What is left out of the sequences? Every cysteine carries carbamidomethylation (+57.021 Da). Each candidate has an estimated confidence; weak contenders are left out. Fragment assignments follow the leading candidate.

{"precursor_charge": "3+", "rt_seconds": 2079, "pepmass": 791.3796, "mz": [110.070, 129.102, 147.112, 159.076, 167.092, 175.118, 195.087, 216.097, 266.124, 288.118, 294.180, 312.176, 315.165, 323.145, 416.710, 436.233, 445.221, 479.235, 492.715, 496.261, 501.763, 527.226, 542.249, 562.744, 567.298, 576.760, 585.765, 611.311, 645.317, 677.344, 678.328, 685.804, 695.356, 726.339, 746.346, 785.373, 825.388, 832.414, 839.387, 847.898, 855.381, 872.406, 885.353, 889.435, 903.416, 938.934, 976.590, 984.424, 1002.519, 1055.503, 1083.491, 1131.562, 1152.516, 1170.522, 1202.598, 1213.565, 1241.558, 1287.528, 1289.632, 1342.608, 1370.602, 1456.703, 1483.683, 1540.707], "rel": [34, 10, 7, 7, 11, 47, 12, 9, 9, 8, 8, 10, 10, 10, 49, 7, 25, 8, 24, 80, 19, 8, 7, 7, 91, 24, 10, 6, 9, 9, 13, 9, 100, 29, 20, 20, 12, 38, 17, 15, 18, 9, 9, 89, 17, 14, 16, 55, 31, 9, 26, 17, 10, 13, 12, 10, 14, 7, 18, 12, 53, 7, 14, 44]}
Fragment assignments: y(1) +R (175.118); y(2) +H (312.176); y(4) +PS (496.261); y(5) +A (567.298); y(6) +Q (695.356); y(7) +H (832.414); y(7)++ (416.710); y(8) +G (889.435); y(8)++ (445.221); y(9) +L (1002.519); y(9)++ (501.763); y(10) +E (1131.562); y(11) +A (1202.598); y(12) +S (1289.632); y(12)++ (645.317); b(5) (611.311); b(6) +D (726.339); b(7) +E (855.381); b(8) +E (984.424); b(8)++ (492.715); b(9) +V (1083.491); b(9)++ (542.249); b(10) +S (1170.522); b(10)++ (585.765); b(11) +A (1241.558); b(12) +E (1370.602); b(12)++ (685.804); b(13) +L (1483.683); b(14) +G (1540.707); b(15)++ +H (839.387); b(16)++ +Q (903.416); b(17)++ +A (938.934); y(4)-NH3 (479.235); y(6)-H2O (677.344); y(6)-NH3 (678.328); y(8)-NH3 (872.406); b(10)-H2O (1152.516); b(10)-H2O++ (576.760); a(9) (1055.503); a(11) (1213.565); a(12) (1342.608); p-H2O+++ (785.373); internal SA (159.076); internal GH-CO (167.092); internal GH (195.087); internal HQ (266.124); internal SAE (288.118); internal GHQ (323.145); H immonium (110.070)
Top hit: VPREEDEEVSAELGHQAPSHR
Confidence: confident
Formula: C98H154N32O37
Precursor error: +0.7 ppm
Explained intensity: 89%
Source protein: Sarcoplasmic reticulum histidine-rich calcium-binding protein (HRC, P23327)
Location: 422-442
Precursor neutral mass: 2371.117 Da
Stretches of unproven order: V1-E5, P18-S19

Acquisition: The sample was taken from Homo sapiens. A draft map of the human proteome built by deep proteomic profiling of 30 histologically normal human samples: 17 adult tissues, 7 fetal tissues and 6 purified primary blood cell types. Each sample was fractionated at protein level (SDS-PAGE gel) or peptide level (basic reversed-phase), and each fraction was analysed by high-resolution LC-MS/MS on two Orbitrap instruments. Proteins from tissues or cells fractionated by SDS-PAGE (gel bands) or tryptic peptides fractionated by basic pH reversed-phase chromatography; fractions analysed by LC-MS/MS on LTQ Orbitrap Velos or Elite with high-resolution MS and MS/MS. Sample conditions: clinical group: histologically normal; time: adult; material: heart; extract: SDS-PAGE gel protein fractionation; method: gel fractionation, LTQ Orbitrap Elite; fraction: 09. The digesting enzyme was trypsin. These are HCD spectra.